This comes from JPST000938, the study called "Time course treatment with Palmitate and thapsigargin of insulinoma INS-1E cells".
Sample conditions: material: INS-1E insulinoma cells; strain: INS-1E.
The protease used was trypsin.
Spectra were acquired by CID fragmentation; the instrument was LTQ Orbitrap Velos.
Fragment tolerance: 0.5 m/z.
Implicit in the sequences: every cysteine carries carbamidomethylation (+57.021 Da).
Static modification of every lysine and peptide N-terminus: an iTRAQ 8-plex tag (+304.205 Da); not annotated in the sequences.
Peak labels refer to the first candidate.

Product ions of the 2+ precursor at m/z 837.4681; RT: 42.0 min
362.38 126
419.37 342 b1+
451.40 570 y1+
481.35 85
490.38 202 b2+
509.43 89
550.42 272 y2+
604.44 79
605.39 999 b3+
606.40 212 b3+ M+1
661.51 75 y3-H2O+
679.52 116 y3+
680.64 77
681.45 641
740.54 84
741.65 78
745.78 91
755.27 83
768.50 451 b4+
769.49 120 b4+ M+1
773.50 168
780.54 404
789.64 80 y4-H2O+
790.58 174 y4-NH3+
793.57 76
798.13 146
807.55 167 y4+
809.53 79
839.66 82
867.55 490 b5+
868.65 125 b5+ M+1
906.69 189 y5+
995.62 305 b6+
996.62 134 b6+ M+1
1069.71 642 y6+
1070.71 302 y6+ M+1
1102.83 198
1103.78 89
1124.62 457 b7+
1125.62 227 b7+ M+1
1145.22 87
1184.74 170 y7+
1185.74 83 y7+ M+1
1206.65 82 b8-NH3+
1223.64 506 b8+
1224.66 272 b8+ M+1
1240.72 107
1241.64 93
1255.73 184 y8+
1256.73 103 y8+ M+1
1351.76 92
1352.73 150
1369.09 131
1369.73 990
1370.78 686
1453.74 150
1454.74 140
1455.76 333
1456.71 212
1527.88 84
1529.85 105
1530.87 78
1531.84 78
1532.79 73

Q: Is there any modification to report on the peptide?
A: Modifications to report: none.

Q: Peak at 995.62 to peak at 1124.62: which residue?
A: Delta = 129.00; match: glutamate (E) (residue mass 129.04).

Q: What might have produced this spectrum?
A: NADYVQEVK 0.99